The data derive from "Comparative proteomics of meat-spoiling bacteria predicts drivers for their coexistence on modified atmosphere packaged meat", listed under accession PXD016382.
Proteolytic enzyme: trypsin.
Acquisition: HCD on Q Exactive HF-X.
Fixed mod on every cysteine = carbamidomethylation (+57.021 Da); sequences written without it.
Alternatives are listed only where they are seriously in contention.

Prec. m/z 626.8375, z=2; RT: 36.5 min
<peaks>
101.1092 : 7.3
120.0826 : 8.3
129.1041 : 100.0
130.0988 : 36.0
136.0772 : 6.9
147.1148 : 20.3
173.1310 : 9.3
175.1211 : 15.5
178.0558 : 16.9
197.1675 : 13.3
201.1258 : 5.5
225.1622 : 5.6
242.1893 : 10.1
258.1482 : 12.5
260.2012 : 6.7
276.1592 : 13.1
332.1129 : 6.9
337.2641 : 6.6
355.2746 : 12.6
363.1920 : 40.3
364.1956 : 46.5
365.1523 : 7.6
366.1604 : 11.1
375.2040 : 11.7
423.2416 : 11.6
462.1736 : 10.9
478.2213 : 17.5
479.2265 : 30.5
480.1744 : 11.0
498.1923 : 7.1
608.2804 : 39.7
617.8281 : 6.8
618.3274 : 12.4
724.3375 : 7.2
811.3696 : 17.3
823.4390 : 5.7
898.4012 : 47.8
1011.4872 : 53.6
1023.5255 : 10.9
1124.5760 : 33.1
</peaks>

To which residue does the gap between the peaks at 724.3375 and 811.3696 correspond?
Gap: 87.0321 | Match: serine (S) | Residue mass: 87.0320

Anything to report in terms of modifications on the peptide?
No modification to report.

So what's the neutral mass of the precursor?
Taking the proton mass 1.00728 off the m/z and then multiplying by 2 gives 1251.660 Da.

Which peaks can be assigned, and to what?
{"y(9)": 1011.4872, "y(8)": 898.4012, "y(10)": 1124.5760, "y(7)": 811.3696, "y(1)": 175.1211, "b(3)": 355.2746, "precursor-NH3++": 618.3274, "y(3)": 375.2040, "b(2)": 242.1893, "Imm-F": 120.0826, "a(1)": 101.1092, "y(6)": 724.3375, "precursor-H2O++": 617.8281, "b(3)-H2O": 337.2641, "b(2)-NH3": 225.1622}

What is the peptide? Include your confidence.
KLISSFSDAER
Confidence: very high

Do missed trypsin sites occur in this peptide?
Missed cleavage count: 1; located after K1.

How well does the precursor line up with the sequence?
The expected m/z is 626.8302, making the error +11.6 ppm.